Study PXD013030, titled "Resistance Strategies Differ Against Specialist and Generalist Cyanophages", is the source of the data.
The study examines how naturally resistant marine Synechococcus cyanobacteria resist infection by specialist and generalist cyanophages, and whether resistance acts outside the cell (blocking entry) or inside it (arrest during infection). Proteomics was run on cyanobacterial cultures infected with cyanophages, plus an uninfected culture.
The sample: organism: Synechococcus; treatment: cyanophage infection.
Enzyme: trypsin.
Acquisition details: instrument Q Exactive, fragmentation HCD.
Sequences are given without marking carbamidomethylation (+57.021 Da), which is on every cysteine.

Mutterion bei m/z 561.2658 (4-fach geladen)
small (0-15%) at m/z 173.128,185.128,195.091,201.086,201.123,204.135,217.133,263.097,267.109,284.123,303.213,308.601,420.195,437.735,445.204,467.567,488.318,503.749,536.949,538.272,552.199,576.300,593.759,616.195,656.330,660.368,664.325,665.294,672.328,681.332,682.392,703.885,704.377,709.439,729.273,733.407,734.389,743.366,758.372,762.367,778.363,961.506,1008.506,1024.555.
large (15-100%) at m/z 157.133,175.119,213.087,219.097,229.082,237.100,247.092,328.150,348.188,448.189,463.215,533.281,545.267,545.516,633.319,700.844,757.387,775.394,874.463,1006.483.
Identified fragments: y2 +GK at 204.14 | y4 +GS at 348.19 | y5 +N(deam) at 463.22 | y6 +I at 576.30 | y7 +G at 633.32 | y8 +E at 762.37 | y10 +PF at 1006.48 | y10^2 at 503.75 | y13^2 +HEK at 700.84 | y13^3 at 467.57 | y14^2 +L at 757.39 | b2 +HG at 195.09 | b5 +M(ox)NC at 616.20 | b5^2 at 308.60 | b6 +L at 729.27 | b11^3 at 445.20 | b5-CH4SO at 552.20 | b7-CH4SO at 778.36 | prec-CH4SO^4 at 545.27 | prec-CH4SO^4 isotope at 545.52
Sequences that fit:
- HGM(ox)NCLLHEKPFEGIN(deam)GSGK, 95%
PTMs: oxidation on M3 and deamidation on N16
Chemical formula: C95H148N28O31S2
Calculated monoisotopic mass: 2241.0307 Da
Precursor error: +1.5 ppm
Matched intensity: 35%
Bonds covered: 12 of 19
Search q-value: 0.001
Precursor neutral mass: 2241.034 Da
Residues the ladder does not order: H1-G2, M3-C5, H8-K10, G17-S18, G19-K20